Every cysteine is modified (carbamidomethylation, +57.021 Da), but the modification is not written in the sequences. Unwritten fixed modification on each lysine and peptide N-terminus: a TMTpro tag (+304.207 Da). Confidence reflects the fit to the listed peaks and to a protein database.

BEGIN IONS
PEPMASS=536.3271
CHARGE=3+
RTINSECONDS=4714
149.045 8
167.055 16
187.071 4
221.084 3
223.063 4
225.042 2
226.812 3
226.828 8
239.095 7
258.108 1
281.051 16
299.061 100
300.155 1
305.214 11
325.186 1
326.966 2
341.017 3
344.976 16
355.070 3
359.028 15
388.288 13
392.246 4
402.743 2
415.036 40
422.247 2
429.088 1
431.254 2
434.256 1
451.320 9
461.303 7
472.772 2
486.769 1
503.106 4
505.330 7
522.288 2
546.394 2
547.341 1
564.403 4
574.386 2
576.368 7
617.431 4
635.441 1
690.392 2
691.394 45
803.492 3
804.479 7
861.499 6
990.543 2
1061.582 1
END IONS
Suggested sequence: no confident match

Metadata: The digesting enzyme was trypsin. Spectra were acquired on Orbitrap Fusion Lumos.